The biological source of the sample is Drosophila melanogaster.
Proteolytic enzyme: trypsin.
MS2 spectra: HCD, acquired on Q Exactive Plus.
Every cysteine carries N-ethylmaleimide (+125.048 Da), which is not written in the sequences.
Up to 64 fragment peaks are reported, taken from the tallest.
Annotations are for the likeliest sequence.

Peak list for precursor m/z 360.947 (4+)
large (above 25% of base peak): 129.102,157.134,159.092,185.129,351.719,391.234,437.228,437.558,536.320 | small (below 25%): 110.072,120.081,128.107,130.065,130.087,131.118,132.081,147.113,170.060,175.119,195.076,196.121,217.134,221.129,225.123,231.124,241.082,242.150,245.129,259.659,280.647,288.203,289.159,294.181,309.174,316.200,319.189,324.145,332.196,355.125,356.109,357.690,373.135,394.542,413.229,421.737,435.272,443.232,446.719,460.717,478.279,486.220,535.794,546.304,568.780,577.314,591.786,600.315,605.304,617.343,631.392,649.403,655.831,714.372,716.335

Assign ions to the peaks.
110.072 -> Imm-H, 120.081 -> Imm-F, 129.102 -> y1-H2O, 130.087 -> y1-NH3, 147.113 -> y1, 159.092 -> Imm-W, 196.121 -> y3(2+), 225.123 -> b2-NH3, 242.150 -> b2, 280.647 -> y4-NH3(2+), 289.159 -> y4(2+), 294.181 -> y2, 319.189 -> y7(3+), 355.125 -> int. QED-H2O, 357.690 -> y5(2+), 373.135 -> int. QED, 391.234 -> y3, 413.229 -> y6-NH3(2+), 421.737 -> y6(2+), 443.232 -> y10(3+), 478.279 -> y7(2+), 486.220 -> b4, 535.794 -> y8(2+), 577.314 -> y4, 600.315 -> y9(2+), 655.831 -> y10-NH3(2+), 714.372 -> y5

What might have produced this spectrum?
#1 IQEDIKHWPFK 99%

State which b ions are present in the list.
b2 and b4.